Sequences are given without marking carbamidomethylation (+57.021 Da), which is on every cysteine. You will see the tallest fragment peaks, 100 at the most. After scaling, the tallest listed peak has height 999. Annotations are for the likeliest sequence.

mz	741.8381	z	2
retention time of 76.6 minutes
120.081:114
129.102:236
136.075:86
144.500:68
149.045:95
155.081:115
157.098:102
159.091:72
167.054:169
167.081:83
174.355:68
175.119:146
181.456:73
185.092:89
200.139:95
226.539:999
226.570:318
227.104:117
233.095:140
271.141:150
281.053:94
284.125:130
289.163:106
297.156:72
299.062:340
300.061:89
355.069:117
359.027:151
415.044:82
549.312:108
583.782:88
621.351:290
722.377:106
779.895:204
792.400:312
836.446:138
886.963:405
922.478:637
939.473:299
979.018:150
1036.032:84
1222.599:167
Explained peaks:
| m/z | ion |
|---|---|
| 175.119 | y1 +R |
| 289.163 | y2 +N |
| 549.312 | y4 +LF |
| 792.400 | y6 +NE |
| 939.473 | y7 +F |
| 1222.599 | y10 +GPE |
| 233.095 | a2 |
| 120.081 | immonium F |
Best match: EMGPEFNELFNR
Certainty: very strong, 99%
Chemical formula: C65H95N17O21S
Monoisotopic mass: 1481.6609 Da
Backbone bonds with an ion: 6 of 11
Source protein: Glucose-methanol-choline oxidoreductase N-terminal domain-containing protein (FOMPIDRAFT_1030775, S8FNA5)

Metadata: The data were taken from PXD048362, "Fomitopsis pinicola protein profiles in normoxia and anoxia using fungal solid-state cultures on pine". Sample from Fomitopsis pinicola. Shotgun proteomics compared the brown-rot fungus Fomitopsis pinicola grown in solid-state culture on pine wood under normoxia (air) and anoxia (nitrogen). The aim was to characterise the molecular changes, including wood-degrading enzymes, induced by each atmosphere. Proteolysis: trypsin. Mass spectrometer: Orbitrap Exploris 480.